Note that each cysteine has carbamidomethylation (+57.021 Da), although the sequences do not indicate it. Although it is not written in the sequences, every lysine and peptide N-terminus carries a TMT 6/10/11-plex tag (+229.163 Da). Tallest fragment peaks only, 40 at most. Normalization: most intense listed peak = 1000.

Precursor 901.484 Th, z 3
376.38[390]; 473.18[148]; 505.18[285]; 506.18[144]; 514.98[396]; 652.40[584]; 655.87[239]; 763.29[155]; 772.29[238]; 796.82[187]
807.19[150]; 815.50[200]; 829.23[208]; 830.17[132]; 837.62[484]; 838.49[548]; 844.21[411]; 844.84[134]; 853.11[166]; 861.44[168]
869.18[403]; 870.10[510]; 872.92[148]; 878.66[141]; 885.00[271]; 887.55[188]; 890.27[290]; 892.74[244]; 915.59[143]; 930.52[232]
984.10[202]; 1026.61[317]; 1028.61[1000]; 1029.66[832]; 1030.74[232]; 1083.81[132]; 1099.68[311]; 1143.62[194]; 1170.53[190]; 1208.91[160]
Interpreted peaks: 376.38 is y1 +K; 505.18 is y2 +E; 652.40 is y3 +F; 815.50 is y4 +Y; 930.52 is y5 +D; 1208.91 is y19^2+; 915.59 is b7; 1028.61 is b8 +L; 655.87 is b11^2+ +PQG; 837.62 is b14^2+ +SYI; 1099.68 is b18^2+
Peptide candidates:
1. GLDQ(deam)SIALPQGSYIVDYFEK (likely)
2. GLDQSIALPQ(deam)GSYIVDYFEK (unlikely)
These differ only in where the modification sits.
Species: Paratrimastix pyriformis

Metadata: organism=Paratrimastix pyriformis. Recorded for this sample: material: cells; tmt channels: differential centrifugation subcellular fractions (LOPIT). Digestion was done with trypsin. These are CID spectra acquired on Orbitrap Fusion. Low-resolution MS/MS; allow 0.5 m/z on fragment masses.